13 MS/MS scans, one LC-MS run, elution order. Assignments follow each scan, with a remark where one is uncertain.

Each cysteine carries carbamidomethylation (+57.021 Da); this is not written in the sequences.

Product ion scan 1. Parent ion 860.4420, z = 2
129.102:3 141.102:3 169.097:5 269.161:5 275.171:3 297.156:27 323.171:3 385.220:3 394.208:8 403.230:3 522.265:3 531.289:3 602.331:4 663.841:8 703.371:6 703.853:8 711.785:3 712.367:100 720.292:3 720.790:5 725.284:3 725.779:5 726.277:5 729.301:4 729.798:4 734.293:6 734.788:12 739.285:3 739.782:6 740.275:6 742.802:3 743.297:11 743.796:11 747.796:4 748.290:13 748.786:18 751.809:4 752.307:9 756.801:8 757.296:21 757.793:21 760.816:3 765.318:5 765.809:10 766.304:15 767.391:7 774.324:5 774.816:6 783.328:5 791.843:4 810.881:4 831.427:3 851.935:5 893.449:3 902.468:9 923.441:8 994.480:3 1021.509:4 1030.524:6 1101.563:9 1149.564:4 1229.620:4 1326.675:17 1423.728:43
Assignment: PAQPPQAQAQTAQQQK, 0.99
Precursor mass error: -0.3 ppm | Order not shown by the fragments: P1-A2, Q15-K16
Peaks accounted for: 712.367: y13^2; 1423.728: y13; 297.156: b3; 1326.675: y12; 1101.563: y10; 902.468: y8; 703.853: y13-NH3^2; 663.841: y12^2; 394.208: b4; 767.391: y14-H2O^2; 1030.524: y9; 703.371: y6; 169.097: b2; 269.161: a3; 851.935: p-NH3^2; 602.331: y5; 1229.620: y11; 831.427: y7; 531.289: y4; 522.265: internal-PPQAQ; 323.171: internal-QPP; 403.230: y3; 385.220: y3-H2O; 141.102: a2; 129.102: y1-H2O; 275.171: y2

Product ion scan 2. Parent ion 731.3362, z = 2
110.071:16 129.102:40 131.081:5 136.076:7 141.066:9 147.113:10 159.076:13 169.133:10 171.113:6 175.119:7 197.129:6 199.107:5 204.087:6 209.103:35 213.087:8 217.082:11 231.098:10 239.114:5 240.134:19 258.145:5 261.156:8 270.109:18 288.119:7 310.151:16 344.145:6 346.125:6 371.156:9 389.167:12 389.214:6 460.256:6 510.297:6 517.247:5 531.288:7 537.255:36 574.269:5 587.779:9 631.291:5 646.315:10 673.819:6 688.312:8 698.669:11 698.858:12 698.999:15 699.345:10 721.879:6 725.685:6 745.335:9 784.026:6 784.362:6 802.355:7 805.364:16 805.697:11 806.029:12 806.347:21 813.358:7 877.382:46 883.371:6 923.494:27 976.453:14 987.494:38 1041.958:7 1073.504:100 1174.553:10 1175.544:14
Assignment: GTETPVACDAAQGGK, 0.99
Precursor mass error: +0.9 ppm | Specificity: one end was not made by the enzyme | Order not shown by the fragments: G1-T2
Peaks accounted for: 1073.504: y11; 877.382: y9; 129.102: y1-H2O; 537.255: y11^2; 806.347: y8; 270.109: b3-H2O; 976.453: y10; 159.076: b2; 389.167: b4; 169.133: internal-PV-CO; 231.098: internal-TE; 147.113: y1; 1174.553: y12; 646.315: y7; 141.066: b2-H2O; 587.779: y12^2; 371.156: b4-H2O; 261.156: y3; 213.087: internal-TE-H2O; 531.288: y6; 288.119: b3; 197.129: internal-PV; 171.113: internal-VA; 460.256: y5; 389.214: y4; 131.081: a2; 199.107: internal-TP

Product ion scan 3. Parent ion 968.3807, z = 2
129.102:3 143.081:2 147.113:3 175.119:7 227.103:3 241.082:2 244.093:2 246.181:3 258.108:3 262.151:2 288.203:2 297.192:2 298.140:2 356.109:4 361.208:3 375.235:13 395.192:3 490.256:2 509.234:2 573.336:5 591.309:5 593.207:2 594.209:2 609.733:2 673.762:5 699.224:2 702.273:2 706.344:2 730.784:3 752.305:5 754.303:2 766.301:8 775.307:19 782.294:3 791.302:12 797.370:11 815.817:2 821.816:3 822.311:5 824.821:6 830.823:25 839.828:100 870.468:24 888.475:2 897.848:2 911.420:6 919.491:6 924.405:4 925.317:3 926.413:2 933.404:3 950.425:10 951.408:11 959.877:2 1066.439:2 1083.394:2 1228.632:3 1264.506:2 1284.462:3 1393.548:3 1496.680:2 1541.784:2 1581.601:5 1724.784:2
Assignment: AADPPAENSSAPEAEQGGAE + a calcium ion in place of two protons (+37.947 Da) (site open), 0.40
Peaks accounted for: 1581.601: y16; 925.317: y9; 258.108: b3; 1284.462: y13; 699.224: y7; 1083.394: y11; 143.081: b2

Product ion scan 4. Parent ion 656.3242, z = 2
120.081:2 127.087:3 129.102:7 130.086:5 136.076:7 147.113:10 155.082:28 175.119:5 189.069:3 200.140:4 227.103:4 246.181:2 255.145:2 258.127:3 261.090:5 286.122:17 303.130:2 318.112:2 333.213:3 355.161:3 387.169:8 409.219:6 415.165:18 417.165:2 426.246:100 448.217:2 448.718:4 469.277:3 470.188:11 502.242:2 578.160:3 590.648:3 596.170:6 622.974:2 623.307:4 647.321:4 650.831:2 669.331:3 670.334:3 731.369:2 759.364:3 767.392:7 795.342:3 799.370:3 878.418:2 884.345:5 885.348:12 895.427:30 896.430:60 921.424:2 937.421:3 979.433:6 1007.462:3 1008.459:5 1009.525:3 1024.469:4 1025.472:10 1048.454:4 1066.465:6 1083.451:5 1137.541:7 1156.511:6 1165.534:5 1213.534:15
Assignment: SGSALEPSVESVK plus a sodium ion in place of a proton (+21.982 Da), site not determined, 0.90
Peaks accounted for: 896.430: y8; 147.113: y1; 767.392: y7; 1137.541: a12; 129.102: y1-H2O; 1066.465: b11; 979.433: b10; 130.086: y1-NH3; 1165.534: b12; 647.321: p-H2O^2; 448.718: y8^2; 1048.454: b11-H2O; 670.334: y6; 1009.525: y9; 333.213: y3; 246.181: y2; 303.130: b4; 878.418: y8-H2O

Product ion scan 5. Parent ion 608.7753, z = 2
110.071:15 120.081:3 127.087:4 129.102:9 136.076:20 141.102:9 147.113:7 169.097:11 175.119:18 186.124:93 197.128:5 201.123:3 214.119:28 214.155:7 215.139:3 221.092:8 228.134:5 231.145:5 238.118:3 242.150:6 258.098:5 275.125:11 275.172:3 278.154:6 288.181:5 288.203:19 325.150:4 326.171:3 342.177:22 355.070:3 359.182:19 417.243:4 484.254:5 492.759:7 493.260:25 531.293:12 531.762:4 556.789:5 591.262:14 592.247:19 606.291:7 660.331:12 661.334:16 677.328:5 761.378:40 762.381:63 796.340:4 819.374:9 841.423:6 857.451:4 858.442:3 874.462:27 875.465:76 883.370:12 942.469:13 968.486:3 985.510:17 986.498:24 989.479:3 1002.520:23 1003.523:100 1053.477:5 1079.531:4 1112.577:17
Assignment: YGLSSM[Oxidation]QGW[Oxidation]R, 0.35
Peaks accounted for: 136.076: imm. Y; 359.182: y2-H2O; 175.119: y1; 883.370: y7; 819.374: y7-CH4SO; 221.092: b2; 1053.477: y9; 796.340: y6; 989.479: y9-CH4SO

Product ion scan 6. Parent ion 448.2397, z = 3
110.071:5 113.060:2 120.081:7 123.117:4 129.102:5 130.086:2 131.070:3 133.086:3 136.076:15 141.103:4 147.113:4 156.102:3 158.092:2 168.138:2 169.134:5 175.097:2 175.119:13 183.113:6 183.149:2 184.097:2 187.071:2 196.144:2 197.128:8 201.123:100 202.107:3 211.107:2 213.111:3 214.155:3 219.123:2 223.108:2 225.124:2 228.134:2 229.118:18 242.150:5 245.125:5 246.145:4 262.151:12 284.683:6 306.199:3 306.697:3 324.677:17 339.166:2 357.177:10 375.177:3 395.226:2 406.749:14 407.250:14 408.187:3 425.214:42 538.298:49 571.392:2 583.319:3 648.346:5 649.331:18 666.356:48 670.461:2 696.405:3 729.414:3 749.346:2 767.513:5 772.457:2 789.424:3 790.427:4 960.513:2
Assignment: PVGETYIHEGLK, 0.60
Peaks accounted for: 136.076: imm. Y; 197.128: b2; 169.134: a2; 110.071: imm. H; 129.102: y1-H2O; 147.113: y1; 583.319: y5; 696.405: y6; 130.086: y1-NH3; 960.513: y8

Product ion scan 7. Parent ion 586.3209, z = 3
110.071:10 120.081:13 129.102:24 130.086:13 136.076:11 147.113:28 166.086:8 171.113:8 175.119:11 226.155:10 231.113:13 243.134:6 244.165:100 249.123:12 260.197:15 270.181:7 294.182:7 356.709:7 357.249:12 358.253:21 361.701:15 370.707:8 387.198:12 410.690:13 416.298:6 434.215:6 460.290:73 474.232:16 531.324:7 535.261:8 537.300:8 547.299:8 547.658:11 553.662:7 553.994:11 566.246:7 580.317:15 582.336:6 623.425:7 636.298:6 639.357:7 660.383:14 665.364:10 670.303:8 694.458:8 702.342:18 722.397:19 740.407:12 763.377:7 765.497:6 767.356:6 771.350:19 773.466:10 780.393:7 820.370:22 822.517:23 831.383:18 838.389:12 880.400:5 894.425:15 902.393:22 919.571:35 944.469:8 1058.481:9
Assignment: KRDS[Phospho]LGTPGAAHLIIK, 0.80
Peaks accounted for: 460.290: y9^2; 919.571: y9; 147.113: y1; 129.102: y1-H2O; 822.517: y8; 820.370: b7-H2O; 260.197: y2; 580.317: p-H2O^3; 410.690: b7-H2O^2; 130.086: y1-NH3; 740.407: b7-H3PO4; 838.389: b7; 553.994: p-H3PO4^3 M+1; 110.071: imm. H; 547.299: internal-PGAAHL; 694.458: y6; 370.707: b7-H3PO4^2; 553.662: p-H3PO4^3; 623.425: y5; 639.357: b6-H3PO4; 434.215: internal-PGAAH; 582.336: b5-H3PO4; 636.298: b12^2; 765.497: y7

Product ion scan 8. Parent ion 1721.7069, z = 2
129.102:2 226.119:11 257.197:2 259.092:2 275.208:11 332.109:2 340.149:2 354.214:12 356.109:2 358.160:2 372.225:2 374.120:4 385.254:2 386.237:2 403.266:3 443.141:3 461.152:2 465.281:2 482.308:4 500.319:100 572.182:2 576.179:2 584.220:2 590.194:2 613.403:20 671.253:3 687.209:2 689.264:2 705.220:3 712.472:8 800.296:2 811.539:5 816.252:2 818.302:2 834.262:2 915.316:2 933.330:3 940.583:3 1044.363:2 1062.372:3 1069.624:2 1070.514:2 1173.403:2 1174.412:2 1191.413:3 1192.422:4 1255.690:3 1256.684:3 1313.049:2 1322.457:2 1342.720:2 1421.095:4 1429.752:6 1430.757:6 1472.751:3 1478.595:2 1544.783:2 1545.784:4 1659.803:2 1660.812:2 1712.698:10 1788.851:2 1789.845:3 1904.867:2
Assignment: EVEEDSEDEEMSEDEDDSSGEEEVVIPQKK picked at isotope +1, 0.99
Order not shown by the fragments: E1-E3, E4-S6, S12-D14, G20-E21
Peaks accounted for: 500.319: y4; 613.403: y5; 354.214: internal-PQK; 226.119: internal-PQ; 275.208: y2; 1712.698: p-NH3^2; 712.472: y6; 1430.757: y13 M+1; 1429.752: y13; 811.539: y7; 374.120: internal-EED; 1545.784: y14 M+1; 482.308: y4-H2O; 1192.422: b10 M+1; 671.253: b6-H2O; 1191.413: b10; 933.330: b8; 940.583: y8; 1256.684: y11 M+1; 1062.372: b9; 403.266: y3; 1255.690: y11; 1789.845: y16 M+1; 129.102: y1-H2O; 1174.412: b10-H2O M+1; 356.109: internal-EED-H2O; 1544.783: y14; 584.220: b5-H2O; 1069.624: y9; 259.092: internal-EE; 800.296: b7-H2O; 1322.457: b11; 340.149: b3-H2O; 1173.403: b10-H2O; 1660.812: y15 M+1; 1342.720: y12; 358.160: b3; 1788.851: y16; 385.254: y3-H2O; 332.109: internal-EDS; 386.237: y3-NH3; 915.316: b8-H2O; 1659.803: y15; 1044.363: b9-H2O; 257.197: y2-H2O; 461.152: internal-EEDS; 689.264: b6; 818.302: b7

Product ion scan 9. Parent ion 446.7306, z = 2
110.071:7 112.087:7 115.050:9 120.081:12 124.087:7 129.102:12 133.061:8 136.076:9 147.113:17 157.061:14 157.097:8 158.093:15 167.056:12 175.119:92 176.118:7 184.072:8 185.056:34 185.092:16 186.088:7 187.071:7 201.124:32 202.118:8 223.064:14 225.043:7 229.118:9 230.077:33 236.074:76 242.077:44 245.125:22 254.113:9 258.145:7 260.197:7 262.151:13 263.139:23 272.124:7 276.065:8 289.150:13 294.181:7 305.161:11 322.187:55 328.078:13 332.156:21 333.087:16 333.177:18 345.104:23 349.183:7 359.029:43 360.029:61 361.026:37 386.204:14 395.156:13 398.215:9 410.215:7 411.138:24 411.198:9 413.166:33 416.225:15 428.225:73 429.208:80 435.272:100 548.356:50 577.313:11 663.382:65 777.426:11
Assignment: N[Deamidated]NDLLFR, 0.75 / NN[Deamidated]DLLFR, 0.25
Peaks accounted for (top candidate): 435.272: y3; 175.119: y1; 663.382: y5; 322.187: y2; 548.356: y4; 230.077: b2; 345.104: b3; 158.093: y1-NH3; 328.078: b3-NH3; 120.081: imm. F; 305.161: y2-NH3; 777.426: y6; 112.087: imm. R-NH3

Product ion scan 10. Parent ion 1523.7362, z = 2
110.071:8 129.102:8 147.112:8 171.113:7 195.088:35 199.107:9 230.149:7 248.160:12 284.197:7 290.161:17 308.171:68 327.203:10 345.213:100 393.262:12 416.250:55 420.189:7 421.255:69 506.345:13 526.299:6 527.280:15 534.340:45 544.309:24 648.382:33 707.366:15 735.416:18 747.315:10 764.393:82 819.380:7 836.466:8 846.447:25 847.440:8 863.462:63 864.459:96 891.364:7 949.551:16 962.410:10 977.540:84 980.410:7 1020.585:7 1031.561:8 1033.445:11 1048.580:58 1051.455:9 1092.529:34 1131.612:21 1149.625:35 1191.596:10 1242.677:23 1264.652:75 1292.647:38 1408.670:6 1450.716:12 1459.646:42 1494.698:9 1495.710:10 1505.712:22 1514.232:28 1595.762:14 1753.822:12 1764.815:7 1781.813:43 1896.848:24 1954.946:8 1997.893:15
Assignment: HGIILNSEIATN[Deamidated]GETSDTVNDVGYQAPTK picked at isotope +1, 0.90
Order not shown by the fragments: H1-G2, G13-E14, S16-D17, N20-D21
Peaks accounted for: 345.213: y3; 864.459: b8; 977.540: b9; 764.393: y7; 1264.652: b12; 421.255: b4; 308.171: b3; 863.462: y8; 1048.580: b10; 416.250: y4; 534.340: b5; 1781.813: y17; 1292.647: y12; 1149.625: b11; 195.088: b2; 1092.529: y10; 648.382: b6; 1514.232: p-H2O^2; 846.447: b8-H2O; 1896.848: y18; 544.309: y5; 1131.612: b11-H2O; 735.416: b7; 290.161: b3-H2O; 949.551: a9; 1997.893: y19; 707.366: y6; 527.280: y5-NH3; 1595.762: y15; 506.345: a5; 1753.822: b17; 393.262: a4; 248.160: y2; 1450.716: b14; 327.203: y3-H2O; 1495.710: y14 M+1; 1191.596: y11; 199.107: internal-PT; 1494.698: y14; 129.102: y1-H2O; 836.466: a8; 147.112: y1; 110.071: imm. H; 1020.585: a10; 284.197: internal-GII; 230.149: y2-H2O; 171.113: internal-GI; 420.189: internal-GYQA; 526.299: y5-H2O

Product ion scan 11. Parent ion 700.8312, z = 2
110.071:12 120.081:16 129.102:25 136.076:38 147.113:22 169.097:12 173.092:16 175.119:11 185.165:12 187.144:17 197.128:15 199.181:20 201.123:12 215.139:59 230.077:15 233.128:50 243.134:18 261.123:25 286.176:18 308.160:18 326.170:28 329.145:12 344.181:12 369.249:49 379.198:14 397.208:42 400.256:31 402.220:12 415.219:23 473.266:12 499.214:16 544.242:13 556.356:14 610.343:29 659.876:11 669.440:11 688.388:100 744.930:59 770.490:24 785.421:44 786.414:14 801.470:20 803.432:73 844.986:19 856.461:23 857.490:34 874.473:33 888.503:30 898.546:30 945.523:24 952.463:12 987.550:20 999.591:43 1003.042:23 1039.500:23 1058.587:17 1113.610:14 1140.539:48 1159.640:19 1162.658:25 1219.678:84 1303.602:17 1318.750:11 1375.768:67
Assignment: PYTSFEELTGEK, 0.75
Peaks accounted for: 233.128: a2; 1140.539: y10; 136.076: imm. Y; 261.123: b2; 129.102: y1-H2O; 1039.500: y9; 147.113: y1; 1303.602: y11; 120.081: imm. F; 952.463: y8

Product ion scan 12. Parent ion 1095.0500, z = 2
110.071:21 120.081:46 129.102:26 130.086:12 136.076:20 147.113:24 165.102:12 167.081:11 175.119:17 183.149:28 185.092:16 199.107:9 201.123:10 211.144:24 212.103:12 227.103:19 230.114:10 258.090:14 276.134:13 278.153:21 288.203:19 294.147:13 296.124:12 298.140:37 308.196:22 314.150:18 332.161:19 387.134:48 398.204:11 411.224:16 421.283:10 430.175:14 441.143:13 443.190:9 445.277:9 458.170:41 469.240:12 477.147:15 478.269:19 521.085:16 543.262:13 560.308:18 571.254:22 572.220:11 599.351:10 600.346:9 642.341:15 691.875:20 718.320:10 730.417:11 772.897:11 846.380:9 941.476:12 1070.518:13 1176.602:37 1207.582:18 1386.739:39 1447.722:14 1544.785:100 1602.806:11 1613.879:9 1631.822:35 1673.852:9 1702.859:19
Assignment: AASVSAASPGGWYEALAASAPVR, 0.90
Precursor mass error: -2.7 ppm | Specificity: one end was not made by the enzyme | Order not shown by the fragments: A1-S3, V4-A6, G10-A17, A18-V22
Peaks accounted for: 1544.785: y15; 1631.822: y16; 136.076: imm. Y; 1702.859: y17; 175.119: y1; 1447.722: y14; 212.103: b3-H2O; 469.240: b6-H2O; 772.897: y15^2; 398.204: b5-H2O; 230.114: b3; 600.346: y6

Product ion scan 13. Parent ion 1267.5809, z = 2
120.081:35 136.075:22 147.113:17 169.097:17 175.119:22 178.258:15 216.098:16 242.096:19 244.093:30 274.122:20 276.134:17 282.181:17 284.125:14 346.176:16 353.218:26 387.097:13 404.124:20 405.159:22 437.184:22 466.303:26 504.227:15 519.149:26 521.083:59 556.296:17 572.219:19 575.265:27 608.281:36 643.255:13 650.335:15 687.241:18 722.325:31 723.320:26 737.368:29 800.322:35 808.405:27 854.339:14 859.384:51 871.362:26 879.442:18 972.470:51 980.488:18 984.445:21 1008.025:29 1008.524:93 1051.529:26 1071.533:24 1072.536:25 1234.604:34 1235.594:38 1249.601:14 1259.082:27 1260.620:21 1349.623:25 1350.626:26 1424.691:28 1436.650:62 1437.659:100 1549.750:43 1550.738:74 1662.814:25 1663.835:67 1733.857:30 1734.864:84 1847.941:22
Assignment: unidentified

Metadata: The sample analysed here came from Mus musculus. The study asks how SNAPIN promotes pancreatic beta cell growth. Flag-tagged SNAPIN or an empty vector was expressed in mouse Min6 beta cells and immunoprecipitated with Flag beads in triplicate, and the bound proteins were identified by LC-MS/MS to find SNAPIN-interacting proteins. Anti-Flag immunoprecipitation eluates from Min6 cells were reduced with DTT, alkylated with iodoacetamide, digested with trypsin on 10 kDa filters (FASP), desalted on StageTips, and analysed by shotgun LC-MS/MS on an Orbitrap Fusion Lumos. Conditions of this sample: strain: Min6; material: pancreatic beta cell line cells; treatment: anti-Flag pull-down; extract: Flag immunoprecipitation eluate. The proteins had been digested by trypsin. Fragment spectra were generated by HCD and measured on Orbitrap Fusion Lumos.